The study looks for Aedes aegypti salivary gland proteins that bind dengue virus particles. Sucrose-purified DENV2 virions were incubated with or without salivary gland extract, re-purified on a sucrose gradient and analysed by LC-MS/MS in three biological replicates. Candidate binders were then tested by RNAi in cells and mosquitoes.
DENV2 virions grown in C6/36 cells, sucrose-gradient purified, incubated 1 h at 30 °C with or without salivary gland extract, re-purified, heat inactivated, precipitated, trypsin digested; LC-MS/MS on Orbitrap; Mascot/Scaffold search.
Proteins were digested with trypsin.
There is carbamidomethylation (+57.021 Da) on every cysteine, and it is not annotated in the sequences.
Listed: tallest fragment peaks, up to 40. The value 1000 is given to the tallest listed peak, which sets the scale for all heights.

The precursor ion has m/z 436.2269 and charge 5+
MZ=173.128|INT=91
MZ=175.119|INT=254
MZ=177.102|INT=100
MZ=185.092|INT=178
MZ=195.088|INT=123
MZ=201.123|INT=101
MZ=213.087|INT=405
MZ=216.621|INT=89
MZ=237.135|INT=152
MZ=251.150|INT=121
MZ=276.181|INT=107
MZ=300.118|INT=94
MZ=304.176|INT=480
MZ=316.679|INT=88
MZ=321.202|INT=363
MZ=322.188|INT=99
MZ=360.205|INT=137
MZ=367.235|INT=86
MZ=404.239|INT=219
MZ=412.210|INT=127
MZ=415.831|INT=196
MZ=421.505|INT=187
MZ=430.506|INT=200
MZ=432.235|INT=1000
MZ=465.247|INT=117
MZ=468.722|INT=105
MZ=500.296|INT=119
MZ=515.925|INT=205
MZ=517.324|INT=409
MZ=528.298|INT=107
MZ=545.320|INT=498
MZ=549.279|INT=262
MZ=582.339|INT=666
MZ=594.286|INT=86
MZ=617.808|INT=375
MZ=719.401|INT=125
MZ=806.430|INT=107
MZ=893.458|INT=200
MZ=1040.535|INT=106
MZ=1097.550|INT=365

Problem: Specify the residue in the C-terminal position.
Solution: R, that is, arginine.

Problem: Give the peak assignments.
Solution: internal-LS-CO (173.13), y1 (175.12), internal-SP (185.09), internal-HG (195.09), internal-LS (201.12), internal-PD (213.09), b3++ (216.62), internal-VH (237.14), a2 (276.18), internal-SPD (300.12), b2 (304.18), b5++ (316.68), y2 (322.19), y5++ (360.21), a3 (404.24), y10+++ (412.21), b3 (432.24), y13+++ (515.93), a4 (517.32), b4 (545.32), y9++ (549.28), y4 (582.34), y10++ (617.81), y5 (719.40), y6 (806.43), y7 (893.46), y8 (1040.54), y9 (1097.55)

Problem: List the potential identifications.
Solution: RFQLSPDVHGFSSHFLFR
Assignment confidence: 99%
Alternatives: none

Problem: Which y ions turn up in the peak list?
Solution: y1, y2, y4, y5, y6, y7, y8, y9, y10 and y13.

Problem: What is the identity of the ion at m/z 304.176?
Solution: m/z 304.176 = b2; the first 2 residues (RF), charge 1+.

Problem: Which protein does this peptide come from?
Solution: AAEL007778-PA (AaeL_AAEL007778, A0A1S4FHS6, Aedes aegypti), residues 402 to 419.